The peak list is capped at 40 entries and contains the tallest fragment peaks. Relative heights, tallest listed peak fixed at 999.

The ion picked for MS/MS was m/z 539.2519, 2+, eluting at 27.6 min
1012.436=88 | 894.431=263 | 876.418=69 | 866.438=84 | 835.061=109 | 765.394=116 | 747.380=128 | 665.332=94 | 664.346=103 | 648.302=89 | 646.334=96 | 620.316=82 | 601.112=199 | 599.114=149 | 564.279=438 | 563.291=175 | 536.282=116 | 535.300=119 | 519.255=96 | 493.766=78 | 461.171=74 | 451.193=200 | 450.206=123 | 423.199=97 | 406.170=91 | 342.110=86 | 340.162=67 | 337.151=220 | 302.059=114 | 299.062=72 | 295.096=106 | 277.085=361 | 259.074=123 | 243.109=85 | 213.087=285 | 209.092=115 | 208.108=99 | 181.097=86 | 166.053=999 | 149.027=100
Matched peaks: 166.053: y1, 295.096: y2, 277.085: y2-18, 208.108: b2-18, 209.092: b2-17, 337.151: b3-17, 450.206: b4-18, 451.193: b4-17, 563.291: b5-18, 564.279: b5-17, 664.346: b6-18, 665.332: b6-17, 765.394: b7-18, 894.431: b8-18, 243.109: internal-QN, 340.162: internal-PQN
Peptide call: QPQNITTEM[Oxidation]
Posterior probability: 0.90
PTMs: oxidation on M9 | Calculated mass: 1076.4808 Da | Explained intensity: 58% | Cleavages seen: 2 of 8 | Measured neutral mass: 1076.489 Da

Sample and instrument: The sample analysed here came from Homo sapiens. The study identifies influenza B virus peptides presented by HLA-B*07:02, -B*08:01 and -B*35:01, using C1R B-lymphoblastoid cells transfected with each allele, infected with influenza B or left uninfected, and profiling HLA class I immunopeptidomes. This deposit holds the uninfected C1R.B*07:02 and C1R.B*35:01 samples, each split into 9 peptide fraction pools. The experiment did not involve protease digestion of the sample. Instrument | Q Exactive.